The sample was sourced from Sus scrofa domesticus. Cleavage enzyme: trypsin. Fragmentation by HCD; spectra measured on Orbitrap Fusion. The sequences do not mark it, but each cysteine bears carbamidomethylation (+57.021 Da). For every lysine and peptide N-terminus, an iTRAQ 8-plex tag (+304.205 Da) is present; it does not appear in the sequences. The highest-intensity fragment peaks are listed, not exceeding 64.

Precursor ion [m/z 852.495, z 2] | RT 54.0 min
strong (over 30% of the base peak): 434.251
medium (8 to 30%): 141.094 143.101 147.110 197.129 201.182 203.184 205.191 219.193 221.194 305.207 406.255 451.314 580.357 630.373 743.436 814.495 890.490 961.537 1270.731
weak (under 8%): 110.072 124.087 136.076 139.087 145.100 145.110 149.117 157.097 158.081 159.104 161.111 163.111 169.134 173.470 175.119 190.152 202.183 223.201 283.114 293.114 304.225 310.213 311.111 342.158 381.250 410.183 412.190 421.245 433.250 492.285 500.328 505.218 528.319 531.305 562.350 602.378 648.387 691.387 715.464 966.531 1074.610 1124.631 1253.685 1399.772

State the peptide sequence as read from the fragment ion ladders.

Neutral precursor mass: 1702.975 Da, from m/z 852.495 at charge 2+.

Start at 19.018 (water plus a proton) and follow the y series from the C-terminus:
y1 451.314: +432.296 = K(+304.21)
y2 580.357: +129.043 = E
y4 890.490: +310.133 = tentatively F + Y, order unknown
y5 961.537: +71.047 = A
y6 1074.610: +113.073 = L/I
y8 1270.731: +196.121 = tentatively P + V, order unknown
Delta mass, final y ion to intact peptide (MH+): 433.25 = E with the terminal +304.21

b series, N-terminal residue first, counted from a proton (1.007):
b1 434.251: +433.244 = E with the terminal +304.21
b2 531.305: +97.054 = P
b3 630.373: +99.068 = V
b5 814.495: +184.122 = tentatively A + L/I, order unknown
b7 1124.631: +310.136 = tentatively F + Y, order unknown
b8 1253.685: +129.054 = E
Step from the final b ion to the whole peptide (MH+ - H2O): 432.29 = K(+304.21)

Partial sequence: EPVLA[310.136 Da]EK. L stands for leucine or isoleucine, which have the same mass.

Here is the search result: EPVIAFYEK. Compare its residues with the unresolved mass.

Gap 310.136 -> FY (310.132)
Calculated mass 1702.976 Da; observed 1702.975 Da.

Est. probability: 99%
Fragment ions:
434.251,b1
451.314,y1
630.373,b3
961.537,y5
406.255,a1
1270.731,y8
197.129,internal PV
580.357,y2
814.495,b5
890.490,y4
169.134,internal PV-28
381.250,internal PVIA
310.213,internal PVI
602.378,a3
136.076,immonium Y
531.305,b2
1074.610,y6
528.319,internal PVIAF
562.350,y2-18
293.114,internal YE
1124.631,b7
1253.685,b8